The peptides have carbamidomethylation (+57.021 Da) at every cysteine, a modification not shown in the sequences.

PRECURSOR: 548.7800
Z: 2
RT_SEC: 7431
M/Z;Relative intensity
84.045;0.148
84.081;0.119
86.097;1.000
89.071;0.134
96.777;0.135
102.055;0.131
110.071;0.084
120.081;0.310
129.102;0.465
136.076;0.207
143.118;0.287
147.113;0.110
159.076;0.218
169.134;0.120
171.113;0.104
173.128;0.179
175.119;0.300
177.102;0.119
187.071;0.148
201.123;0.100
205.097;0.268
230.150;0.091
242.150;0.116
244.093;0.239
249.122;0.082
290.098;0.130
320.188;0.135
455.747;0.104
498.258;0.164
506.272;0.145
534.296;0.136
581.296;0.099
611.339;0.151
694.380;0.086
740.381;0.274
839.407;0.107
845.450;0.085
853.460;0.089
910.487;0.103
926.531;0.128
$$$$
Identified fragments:
mz,ion
84.05,imm(E-H2O)
86.10,imm(L/I)
102.06,imm(E)
110.07,imm(H)
143.12,int(GL-CO)
159.08,a2
171.11,int(GL)
175.12,y1
187.07,b2
242.15,int(AGL)
244.09,b3
455.75,y7^2+
498.26,y3
581.30,b6-H2O
611.34,y4
740.38,y5
853.46,y6
910.49,y7
Best hit: DAGLEIWHR
Confidence in the match: very strong
Formula: C49H73N15O14 | Matched intensity: 53% | Backbone bonds with an ion: 6 of 8 | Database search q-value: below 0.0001 | Observed mass: 1095.545 Da

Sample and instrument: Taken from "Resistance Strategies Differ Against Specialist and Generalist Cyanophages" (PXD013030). The digest was prepared with trypsin. The measurements used Q Exactive as the mass spectrometer and HCD for fragmentation.